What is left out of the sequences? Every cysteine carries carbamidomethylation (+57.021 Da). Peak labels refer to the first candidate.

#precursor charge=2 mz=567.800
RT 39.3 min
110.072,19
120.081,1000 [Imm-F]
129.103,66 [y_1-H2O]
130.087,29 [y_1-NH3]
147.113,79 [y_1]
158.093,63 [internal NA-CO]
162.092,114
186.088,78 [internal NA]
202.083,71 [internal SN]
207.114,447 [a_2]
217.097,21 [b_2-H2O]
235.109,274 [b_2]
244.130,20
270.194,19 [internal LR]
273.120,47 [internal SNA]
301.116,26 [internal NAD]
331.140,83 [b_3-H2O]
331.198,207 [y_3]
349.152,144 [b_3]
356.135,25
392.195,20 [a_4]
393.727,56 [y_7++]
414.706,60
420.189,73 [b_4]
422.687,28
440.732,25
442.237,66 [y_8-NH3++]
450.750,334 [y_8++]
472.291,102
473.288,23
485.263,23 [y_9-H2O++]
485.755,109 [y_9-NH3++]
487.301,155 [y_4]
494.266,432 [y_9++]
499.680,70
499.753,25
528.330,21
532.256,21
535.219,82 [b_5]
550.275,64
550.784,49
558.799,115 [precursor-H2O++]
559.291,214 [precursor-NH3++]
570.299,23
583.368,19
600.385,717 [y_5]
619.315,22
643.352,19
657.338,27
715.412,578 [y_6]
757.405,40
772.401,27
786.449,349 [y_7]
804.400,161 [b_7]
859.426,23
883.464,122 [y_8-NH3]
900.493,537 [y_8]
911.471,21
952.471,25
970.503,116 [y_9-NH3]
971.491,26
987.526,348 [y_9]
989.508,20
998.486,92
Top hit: FSNADLRPSK
Confidence in the match: secure, 99%
Chemical formula: C49H79N15O16
Theoretical neutral mass: 1133.5829 Da
Explained intensity: 87%
Source protein: Protein FAM200C (FAM200C, Q8IZ13)
Protein positions: 37-46
Order not shown by the fragments: P8-S9

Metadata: In terms of species, the sample is from Homo sapiens. Fragmentation technique: HCD.